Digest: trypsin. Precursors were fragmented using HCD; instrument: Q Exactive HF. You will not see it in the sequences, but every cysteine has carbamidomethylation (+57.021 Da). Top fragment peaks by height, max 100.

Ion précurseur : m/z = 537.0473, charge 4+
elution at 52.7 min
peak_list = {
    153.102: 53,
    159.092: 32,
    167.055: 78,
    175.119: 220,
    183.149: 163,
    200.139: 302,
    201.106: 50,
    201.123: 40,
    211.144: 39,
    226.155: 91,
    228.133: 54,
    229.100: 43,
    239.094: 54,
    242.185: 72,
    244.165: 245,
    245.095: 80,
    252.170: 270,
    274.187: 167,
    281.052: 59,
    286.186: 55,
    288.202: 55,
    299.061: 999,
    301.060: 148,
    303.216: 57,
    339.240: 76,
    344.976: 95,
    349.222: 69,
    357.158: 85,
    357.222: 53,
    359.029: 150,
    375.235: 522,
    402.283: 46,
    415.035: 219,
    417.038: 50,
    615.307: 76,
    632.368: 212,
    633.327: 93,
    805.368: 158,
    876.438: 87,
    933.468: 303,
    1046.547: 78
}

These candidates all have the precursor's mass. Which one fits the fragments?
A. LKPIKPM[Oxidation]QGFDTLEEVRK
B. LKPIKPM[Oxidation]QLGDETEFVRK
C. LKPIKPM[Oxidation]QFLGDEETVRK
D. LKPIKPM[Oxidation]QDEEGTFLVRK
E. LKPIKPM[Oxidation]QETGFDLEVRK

The peptide is LKPIKPM[Oxidation]QFLGDEETVRK (C). Number of matched b and y ions: 4 for A, 4 for B, 9 for C, 4 for D and 4 for E.

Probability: 95%
Identified fragments: 933.47 is y8+, 252.17 is y4++, 632.37 is y5+, 876.44 is y7+, 1046.55 is y9+, 339.24 is b3+, 242.19 is b2+, 303.22 is y2+, 286.19 is y2-NH3+, 357.22 is int(TVR), 402.28 is y3+